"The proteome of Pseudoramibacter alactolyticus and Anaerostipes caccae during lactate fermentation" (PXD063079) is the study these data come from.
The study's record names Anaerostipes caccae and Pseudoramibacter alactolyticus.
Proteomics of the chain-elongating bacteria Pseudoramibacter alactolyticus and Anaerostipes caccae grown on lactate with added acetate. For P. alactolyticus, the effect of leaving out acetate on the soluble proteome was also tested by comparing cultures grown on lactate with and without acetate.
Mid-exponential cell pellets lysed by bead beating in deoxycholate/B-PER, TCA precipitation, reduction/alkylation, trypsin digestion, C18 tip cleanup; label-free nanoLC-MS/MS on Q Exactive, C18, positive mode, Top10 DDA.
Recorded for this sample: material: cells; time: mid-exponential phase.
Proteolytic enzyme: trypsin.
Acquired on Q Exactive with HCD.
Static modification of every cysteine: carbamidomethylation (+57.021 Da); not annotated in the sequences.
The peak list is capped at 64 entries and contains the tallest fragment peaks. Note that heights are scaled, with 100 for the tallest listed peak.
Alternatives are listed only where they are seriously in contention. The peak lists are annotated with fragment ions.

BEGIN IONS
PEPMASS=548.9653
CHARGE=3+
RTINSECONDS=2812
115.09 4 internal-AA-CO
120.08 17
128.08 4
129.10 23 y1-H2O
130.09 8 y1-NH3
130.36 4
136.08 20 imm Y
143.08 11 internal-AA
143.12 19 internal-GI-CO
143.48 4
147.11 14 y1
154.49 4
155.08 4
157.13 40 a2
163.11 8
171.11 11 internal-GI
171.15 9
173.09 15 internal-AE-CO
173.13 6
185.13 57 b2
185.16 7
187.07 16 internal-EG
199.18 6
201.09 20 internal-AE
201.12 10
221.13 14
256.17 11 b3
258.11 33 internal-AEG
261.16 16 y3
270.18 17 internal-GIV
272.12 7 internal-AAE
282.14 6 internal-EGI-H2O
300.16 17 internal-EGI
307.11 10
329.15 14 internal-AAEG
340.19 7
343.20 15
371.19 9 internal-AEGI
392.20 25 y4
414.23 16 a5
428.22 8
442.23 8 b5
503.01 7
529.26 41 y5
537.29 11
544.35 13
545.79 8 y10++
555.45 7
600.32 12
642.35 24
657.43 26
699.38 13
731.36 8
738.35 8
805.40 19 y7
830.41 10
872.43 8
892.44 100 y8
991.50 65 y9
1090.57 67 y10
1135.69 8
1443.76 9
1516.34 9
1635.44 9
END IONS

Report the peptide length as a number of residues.
Its length is 16 residues.

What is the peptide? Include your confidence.
IAAEGIVVSYIHMGGK
Confidence: confident

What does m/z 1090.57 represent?
mz=1090.57; ion=y10; description=the last 10 residues (VVSYIHMGGK), charge 1+

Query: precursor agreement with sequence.
The calculated value is m/z 548.9641, and the resulting error is +2.2 ppm.